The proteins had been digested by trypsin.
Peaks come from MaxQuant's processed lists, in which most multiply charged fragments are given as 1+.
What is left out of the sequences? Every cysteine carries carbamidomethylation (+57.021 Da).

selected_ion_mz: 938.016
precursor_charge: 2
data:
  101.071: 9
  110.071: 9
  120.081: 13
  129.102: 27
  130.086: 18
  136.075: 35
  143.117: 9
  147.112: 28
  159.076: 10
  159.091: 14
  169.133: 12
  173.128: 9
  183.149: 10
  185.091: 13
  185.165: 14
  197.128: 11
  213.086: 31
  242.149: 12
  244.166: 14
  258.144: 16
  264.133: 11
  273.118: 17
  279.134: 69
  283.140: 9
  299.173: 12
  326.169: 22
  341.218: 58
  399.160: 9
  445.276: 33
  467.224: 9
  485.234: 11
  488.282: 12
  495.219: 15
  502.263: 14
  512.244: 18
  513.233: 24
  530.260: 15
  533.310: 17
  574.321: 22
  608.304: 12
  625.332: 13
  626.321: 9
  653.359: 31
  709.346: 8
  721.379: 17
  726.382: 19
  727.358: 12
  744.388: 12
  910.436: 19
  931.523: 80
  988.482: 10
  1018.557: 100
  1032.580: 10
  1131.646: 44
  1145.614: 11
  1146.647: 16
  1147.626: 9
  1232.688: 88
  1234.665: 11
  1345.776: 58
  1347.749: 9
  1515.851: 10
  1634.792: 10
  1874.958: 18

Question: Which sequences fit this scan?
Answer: {"TGNSGLLTISPLFEGLQK": "confident"}

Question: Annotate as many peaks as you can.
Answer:
1018.56 y9
1232.69 y11
931.52 y8
1345.78 y12
1131.65 y10
445.28 y4
147.11 y1
129.10 y1-H2O
513.23 b6-NH3
574.32 y5
726.38 b8-H2O
130.09 y1-NH3
512.24 b6-H2O
721.38 y6
273.12 b3
258.14 y2-NH3
530.26 b6
502.26 a6
120.08 imm(F)
625.33 b7-H2O
185.09 internal SP
299.17 internal GLQ
727.36 b8-NH3
242.15 internal LQ
744.39 b8
159.08 b2
1515.85 y14
626.32 b7-NH3
399.16 b5-H2O
101.07 imm(Q)

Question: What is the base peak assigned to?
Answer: Peak m/z 1018.557 -> y9: the last 9 residues (SPLFEGLQK), charge 1+.

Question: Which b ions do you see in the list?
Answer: b2, b3, b6 and b8.